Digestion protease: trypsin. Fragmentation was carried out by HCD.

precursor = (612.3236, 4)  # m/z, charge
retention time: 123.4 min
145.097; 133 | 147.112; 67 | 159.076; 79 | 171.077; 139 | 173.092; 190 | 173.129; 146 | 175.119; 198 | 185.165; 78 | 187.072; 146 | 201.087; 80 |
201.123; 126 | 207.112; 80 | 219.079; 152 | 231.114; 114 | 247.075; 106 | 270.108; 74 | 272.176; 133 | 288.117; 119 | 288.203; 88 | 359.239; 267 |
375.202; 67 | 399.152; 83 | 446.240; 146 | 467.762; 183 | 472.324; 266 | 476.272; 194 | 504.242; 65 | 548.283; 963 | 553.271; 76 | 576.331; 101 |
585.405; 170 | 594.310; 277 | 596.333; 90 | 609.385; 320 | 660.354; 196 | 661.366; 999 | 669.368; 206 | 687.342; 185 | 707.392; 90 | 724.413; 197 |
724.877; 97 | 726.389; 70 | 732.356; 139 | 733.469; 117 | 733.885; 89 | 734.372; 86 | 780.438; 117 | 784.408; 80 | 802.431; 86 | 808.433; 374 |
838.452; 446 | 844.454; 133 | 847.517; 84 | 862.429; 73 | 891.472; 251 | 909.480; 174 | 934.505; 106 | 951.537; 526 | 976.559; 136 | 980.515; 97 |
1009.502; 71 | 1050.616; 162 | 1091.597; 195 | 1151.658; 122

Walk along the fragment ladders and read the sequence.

In neutral form, the 4+ precursor at m/z 612.3236 has a mass of 2445.265 Da.

Starting from water plus a proton (19.018), the y series reads from the C-terminus:
y1 175.119: +156.101 = R
y2 288.203: +113.084 = L/I
y3 359.239: +71.036 = A
y4 472.324: +113.085 = L/I
y5 609.385: +137.061 = H
y6 724.413: +115.028 = D
y7 838.452: +114.039 = N
y8 951.537: +113.085 = L/I
y9 1050.616: +99.079 = V
y10 1151.658: +101.042 = T
Gap from the last y ion to MH+: 1294.61 = an unassigned stretch

b series (read from the N-terminus; start 1.007, a proton):
b? 548.283: +547.276 = an unassigned stretch
b? 661.366: +113.083 = L/I
b? 808.433: +147.067 = F
b? 909.480: +101.047 = T
b? 980.515: +71.035 = A

Joining the ladders at b 980.515 and y 1151.658: 315.11 = possibly E + W (order not shown)

The steps fix <547.276>LFTA<315.11>TVLNDHLALR, where a mass stands for residues that they leave open. Leu and Ile weigh the same, so both are written L.

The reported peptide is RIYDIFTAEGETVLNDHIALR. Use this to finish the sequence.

547.276 Da is RIYD, whose residues add up to 547.275.
315.11 Da is EGE, whose residues add up to 315.107.
Total: 2445.265 Da calculated, 2445.265 Da from the precursor.

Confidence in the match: high
Assignments:
m/z 145.097: TA-CO internal
m/z 159.076: EG-CO internal
m/z 173.092: TA internal
m/z 173.129: TV-CO internal
m/z 175.119: y1
m/z 187.072: EG internal
m/z 201.087: AE internal
m/z 201.123: TV internal
m/z 270.108: GET-H2O internal
m/z 288.117: GET internal
m/z 288.203: y2
m/z 359.239: y3
m/z 446.240: b7-H2O^2+
m/z 467.762: y8-NH3^2+
m/z 472.324: y4
m/z 476.272: y8^2+
m/z 548.283: b4
m/z 576.331: y10^2+
m/z 609.385: y5
m/z 660.354: y12-H2O^2+
m/z 661.366: b5
m/z 669.368: y12^2+
m/z 707.392: y6-NH3
m/z 724.413: y6
m/z 724.877: y13-H2O^2+
m/z 733.885: y13^2+
m/z 780.438: a6
m/z 808.433: b6
m/z 838.452: y7
m/z 891.472: b7-H2O
m/z 909.480: b7
m/z 934.505: y8-NH3
m/z 951.537: y8
m/z 980.515: b8
m/z 1050.616: y9
m/z 1151.658: y10